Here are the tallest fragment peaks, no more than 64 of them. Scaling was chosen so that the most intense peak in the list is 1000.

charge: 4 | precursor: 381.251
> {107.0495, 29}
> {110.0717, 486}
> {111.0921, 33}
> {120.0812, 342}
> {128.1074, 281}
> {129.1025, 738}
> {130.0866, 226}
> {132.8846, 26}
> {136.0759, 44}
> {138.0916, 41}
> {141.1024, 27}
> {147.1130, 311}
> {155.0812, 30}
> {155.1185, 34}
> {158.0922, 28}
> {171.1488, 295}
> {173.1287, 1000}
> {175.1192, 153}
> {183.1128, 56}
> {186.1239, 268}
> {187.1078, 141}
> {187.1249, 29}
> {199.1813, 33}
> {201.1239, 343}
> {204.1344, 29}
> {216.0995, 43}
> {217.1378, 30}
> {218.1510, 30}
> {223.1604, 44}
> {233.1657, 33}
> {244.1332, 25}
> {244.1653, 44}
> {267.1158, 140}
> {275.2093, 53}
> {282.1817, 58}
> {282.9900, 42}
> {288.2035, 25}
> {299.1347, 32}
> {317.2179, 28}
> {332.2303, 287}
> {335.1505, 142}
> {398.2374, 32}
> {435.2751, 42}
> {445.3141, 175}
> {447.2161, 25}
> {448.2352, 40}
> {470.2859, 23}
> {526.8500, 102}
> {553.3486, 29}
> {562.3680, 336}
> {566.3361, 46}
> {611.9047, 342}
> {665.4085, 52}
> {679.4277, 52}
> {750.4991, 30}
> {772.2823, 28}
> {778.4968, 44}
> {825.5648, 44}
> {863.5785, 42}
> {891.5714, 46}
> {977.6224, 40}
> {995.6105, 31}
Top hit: VTVVAARPGLIIGKK
Confidence: 0.99
Matched intensity: 59% | Bond coverage: 9 of 14 | Taxon: Helicobacter pylori | Order taken from the database: V1-T2, A6-R7, P8-I11
Identified fragments: 129.1025 y1-H2O, 130.0866 y1-NH3, 147.1130 y1, 155.0812 int(PG), 173.1287 a2, 183.1128 b2-H2O, 186.1239 int(GK), 187.1249 int(GK) isotope, 201.1239 b2, 223.1604 y4(2+), 275.2093 y2, 282.1817 b3-H2O, 332.2303 y3, 445.3141 y4, 526.8500 y10(2+), 562.3680 y11(2+), 611.9047 y12(2+), 679.4277 b7-H2O, 825.5648 y8

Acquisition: Protein digestion was performed with trypsin.